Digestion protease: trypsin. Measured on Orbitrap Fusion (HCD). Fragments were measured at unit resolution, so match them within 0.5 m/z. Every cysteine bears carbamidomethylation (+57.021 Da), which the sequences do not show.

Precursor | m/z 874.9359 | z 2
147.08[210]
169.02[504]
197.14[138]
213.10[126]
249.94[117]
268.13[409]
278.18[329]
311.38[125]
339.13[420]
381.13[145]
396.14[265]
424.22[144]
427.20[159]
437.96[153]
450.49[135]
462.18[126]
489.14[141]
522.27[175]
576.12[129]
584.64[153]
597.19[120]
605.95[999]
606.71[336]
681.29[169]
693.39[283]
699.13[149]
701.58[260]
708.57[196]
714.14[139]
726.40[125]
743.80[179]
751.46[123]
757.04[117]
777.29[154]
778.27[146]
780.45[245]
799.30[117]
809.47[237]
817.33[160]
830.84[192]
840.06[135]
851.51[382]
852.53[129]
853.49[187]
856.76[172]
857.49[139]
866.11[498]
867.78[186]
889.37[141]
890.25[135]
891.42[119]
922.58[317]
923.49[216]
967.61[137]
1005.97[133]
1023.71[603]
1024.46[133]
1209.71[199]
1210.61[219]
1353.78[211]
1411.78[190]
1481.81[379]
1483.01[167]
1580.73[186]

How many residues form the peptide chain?
Peptide length = 19 residues.

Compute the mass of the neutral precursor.
1747.857 Da; that is (m/z − 1.00728) times 2.

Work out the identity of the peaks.
147.08 (y(1)+), 278.18 (y(2)+), 693.39 (y(7)+), 780.45 (y(8)+), 851.51 (y(9)+), 922.58 (y(10)+), 1023.71 (y(11)+), 1209.71 (y(12)+), 1353.78 (y(14)+), 1481.81 (y(16)+), 1580.73 (y(17)+), 169.02 (b(2)+), 268.13 (b(3)+), 339.13 (b(4)+), 396.14 (b(5)+), 726.40 (b(8)+), 522.27 (b(7)-H2O+), 708.57 (b(8)-H2O+), 809.47 (b(9)-H2O+), 311.38 (a(4)+), 866.11 (prec-H2O++), 852.53 (y(9)+ isotope), 923.49 (y(10)+ isotope), 1483.01 (y(16)+ isotope)

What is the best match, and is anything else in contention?
APVAGGSWTAASSGTAVMK
How sure: 0.99

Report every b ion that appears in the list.
b2, b3, b4, b5 and b8.